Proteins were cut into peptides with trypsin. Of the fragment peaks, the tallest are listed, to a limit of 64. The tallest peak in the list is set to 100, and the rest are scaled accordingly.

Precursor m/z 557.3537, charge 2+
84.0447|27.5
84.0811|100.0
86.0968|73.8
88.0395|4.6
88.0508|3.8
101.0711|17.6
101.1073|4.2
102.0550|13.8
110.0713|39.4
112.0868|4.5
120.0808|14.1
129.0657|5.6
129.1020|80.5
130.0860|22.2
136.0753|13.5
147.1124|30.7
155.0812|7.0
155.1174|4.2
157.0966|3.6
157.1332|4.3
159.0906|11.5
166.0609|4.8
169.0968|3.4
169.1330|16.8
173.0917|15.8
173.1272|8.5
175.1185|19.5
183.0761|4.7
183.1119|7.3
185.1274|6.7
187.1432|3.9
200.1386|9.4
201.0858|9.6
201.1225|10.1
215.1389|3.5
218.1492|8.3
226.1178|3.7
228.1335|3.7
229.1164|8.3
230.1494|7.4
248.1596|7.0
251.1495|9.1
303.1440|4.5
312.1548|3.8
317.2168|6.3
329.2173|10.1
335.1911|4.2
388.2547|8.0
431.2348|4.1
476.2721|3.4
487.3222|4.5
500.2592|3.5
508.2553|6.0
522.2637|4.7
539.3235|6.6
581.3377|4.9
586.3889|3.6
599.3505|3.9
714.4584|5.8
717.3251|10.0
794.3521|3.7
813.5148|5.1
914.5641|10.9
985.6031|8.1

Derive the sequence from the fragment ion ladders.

The precursor's neutral mass is 1112.693 Da, given m/z 557.3537 and charge 2+.

y series, C-terminal end first, starting from the mass of water plus a proton (19.018):
y1 147.1124: +128.0946 = K
y3 317.2168: +170.1044 = possibly A + V, or G + L/I (order not shown)
y4 388.2547: +71.0379 = A
y5 487.3222: +99.0675 = V
y6 586.3889: +99.0667 = V
y8 813.5148: +227.1259 = possibly A + R, or L/I + N, or Q + V (order not shown)
y9 914.5641: +101.0493 = T
y10 985.6031: +71.0390 = A
End of the y ladder to MH+: 128.10 = K

From these steps alone: KAT<227.1259>VVA<170.1044>K.

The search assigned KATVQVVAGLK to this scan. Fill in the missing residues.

227.1259 Da is VQ, whose residues add up to 227.127.
170.1044 Da is GL, whose residues add up to 170.106.
Total: 1112.692 Da calculated, 1112.693 Da from the precursor.

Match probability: 0.99
Peaks accounted for: imm Q-NH3 (84.0447); imm K-NH3 (84.0811); imm L/I (86.0968); imm Q (101.0711); a1 (101.1073); y1-H2O (129.1020); y1-NH3 (130.0860); y1 (147.1124); b2-NH3 (183.1119); b2 (200.1386); internal-VAG (228.1335); y3 (317.2168); y4 (388.2547); y5 (487.3222); y6 (586.3889); y8 (813.5148); y9 (914.5641); y10 (985.6031)